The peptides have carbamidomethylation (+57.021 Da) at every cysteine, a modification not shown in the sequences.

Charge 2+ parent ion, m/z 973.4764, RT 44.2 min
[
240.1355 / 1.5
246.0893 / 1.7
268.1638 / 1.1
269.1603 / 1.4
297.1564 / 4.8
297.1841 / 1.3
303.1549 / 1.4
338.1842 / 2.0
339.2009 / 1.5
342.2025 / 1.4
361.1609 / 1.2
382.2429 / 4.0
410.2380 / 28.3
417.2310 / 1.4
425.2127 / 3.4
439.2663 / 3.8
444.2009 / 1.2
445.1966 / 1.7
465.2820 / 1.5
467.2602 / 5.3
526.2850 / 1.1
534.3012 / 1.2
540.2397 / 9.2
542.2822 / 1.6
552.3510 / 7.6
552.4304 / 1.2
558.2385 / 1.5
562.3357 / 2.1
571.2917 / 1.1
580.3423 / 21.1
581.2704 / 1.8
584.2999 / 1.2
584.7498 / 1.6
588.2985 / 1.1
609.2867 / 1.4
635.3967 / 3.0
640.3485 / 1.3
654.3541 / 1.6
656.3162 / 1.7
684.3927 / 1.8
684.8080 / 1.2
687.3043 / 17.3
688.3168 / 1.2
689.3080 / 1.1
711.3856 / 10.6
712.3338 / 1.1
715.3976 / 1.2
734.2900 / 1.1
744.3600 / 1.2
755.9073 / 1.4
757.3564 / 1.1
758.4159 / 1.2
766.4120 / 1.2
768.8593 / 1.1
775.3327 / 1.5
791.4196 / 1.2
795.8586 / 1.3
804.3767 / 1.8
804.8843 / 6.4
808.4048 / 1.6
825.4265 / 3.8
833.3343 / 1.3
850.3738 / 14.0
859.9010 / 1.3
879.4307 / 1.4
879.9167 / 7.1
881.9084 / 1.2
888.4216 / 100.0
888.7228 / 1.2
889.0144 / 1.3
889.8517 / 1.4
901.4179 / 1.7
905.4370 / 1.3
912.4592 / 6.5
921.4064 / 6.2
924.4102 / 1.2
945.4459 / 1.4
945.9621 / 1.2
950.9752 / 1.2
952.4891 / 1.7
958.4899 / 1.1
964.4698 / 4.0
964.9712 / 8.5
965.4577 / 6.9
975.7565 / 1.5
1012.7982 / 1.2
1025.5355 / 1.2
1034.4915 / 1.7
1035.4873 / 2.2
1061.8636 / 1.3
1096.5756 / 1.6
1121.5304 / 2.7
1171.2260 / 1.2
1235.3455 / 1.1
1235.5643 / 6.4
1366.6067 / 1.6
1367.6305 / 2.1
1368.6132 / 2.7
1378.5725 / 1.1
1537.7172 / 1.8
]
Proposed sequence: GLPAAGLMNSLAYFDSYR [99%]
Molecular formula: C88H132N22O26S | Precursor error: -1.1 ppm | Share of listed intensity explained: 75% | Bond coverage: 15 of 17 | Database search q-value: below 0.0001 | Precursor neutral mass: 1944.938 Da | Order taken from the database: G1-L2, Y17-R18
Marked peaks: 338.18 (y(2)), 425.21 (y(3)), 540.24 (y(4)), 687.30 (y(5)), 850.37 (y(6)), 921.41 (y(7)), 1034.49 (y(8)), 1121.53 (y(9)), 1235.56 (y(10)), 1366.61 (y(11)), 768.86 (y(13) 2+), 804.38 (y(14) 2+), 888.42 (y(16) 2+), 268.16 (b(3)), 339.20 (b(4)), 410.24 (b(5)), 467.26 (b(6)), 580.34 (b(7)), 711.39 (b(8)), 825.43 (b(9)), 912.46 (b(10)), 1025.54 (b(11)), 1096.58 (b(12)), 609.29 (y(10)-H2O 2+), 795.86 (y(14)-NH3 2+), 879.92 (y(16)-NH3 2+), 562.34 (b(7)-H2O), 808.40 (b(9)-NH3), 382.24 (a(5)), 439.27 (a(6)), 552.35 (a(7)), 964.47 (precursor-H2O 2+), 240.14 (int. PAA), 246.09 (int. MN), 297.16 (int. PAAG), 964.97 (precursor-H2O 2+ 13C)

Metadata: In terms of species, the sample is from Flavobacterium sp. F52. Sample conditions: strain: DSM2064 (UW101); material: whole cells; medium: minimal A medium with glucose. Enzymatic digestion was performed using trypsin. What were the spectra measured on? Orbitrap Fusion.